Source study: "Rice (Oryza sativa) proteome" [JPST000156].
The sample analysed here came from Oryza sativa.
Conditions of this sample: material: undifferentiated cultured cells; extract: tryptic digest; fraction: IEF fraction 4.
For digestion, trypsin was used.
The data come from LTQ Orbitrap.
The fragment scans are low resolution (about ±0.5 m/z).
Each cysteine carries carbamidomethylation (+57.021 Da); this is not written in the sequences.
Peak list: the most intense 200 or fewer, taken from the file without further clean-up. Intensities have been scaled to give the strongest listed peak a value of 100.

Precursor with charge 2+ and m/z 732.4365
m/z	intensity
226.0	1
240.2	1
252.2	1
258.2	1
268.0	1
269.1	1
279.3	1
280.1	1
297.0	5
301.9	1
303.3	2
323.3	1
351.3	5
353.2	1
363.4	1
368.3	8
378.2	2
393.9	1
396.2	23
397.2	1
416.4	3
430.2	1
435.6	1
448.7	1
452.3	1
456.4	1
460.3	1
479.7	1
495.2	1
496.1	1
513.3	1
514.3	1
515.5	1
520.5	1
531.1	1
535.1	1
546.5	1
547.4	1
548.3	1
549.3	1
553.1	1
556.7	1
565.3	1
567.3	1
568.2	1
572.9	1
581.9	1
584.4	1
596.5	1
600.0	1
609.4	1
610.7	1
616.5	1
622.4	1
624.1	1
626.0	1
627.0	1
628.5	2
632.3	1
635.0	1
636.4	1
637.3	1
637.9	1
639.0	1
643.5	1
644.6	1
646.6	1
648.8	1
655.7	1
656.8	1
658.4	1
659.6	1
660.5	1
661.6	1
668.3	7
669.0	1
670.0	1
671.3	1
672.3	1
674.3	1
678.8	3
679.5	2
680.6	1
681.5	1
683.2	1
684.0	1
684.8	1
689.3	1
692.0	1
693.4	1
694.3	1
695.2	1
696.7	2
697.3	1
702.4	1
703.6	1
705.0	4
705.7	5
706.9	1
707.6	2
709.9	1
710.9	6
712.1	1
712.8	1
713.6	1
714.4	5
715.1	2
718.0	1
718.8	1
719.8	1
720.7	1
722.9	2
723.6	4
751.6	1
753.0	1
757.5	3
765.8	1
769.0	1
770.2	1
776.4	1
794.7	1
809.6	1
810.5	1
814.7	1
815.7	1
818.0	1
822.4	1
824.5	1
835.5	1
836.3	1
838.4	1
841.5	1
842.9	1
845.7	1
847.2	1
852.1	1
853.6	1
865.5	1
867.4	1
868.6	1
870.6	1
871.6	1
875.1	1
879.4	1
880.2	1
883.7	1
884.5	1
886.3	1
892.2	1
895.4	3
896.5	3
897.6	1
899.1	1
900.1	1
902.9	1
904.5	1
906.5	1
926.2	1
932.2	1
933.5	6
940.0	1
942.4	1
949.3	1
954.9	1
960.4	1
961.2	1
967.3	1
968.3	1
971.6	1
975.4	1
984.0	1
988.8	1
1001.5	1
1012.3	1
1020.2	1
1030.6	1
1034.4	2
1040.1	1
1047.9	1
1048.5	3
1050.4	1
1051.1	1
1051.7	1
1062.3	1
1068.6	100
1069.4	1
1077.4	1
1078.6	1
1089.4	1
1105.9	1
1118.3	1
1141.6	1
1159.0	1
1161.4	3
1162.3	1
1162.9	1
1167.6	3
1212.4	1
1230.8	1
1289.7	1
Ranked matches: {"AGPAVPTIELVLQR": "99%"}
Formula: C66H114N18O19
Calculated monoisotopic mass: 1462.8508 Da
Taxon: Oryza sativa
Precursor neutral mass: 1462.858 Da
Peak labels: y3 +LQR 416.4 | y5 +LV 628.5 | y6 +E 757.5 | y9 +PTI 1068.6 | y10 +V 1167.6 | y12++ +PA 668.3 | b4 297.0 | b5 +V 396.2 | b8 +PTI 707.6 | b11 +ELV 1048.5 | b12 +L 1161.4 | a5 368.3 | precursor-H2O++ 723.6 | b5 iso1 397.2 | y9 iso1 1069.4 | b12 iso1 1162.3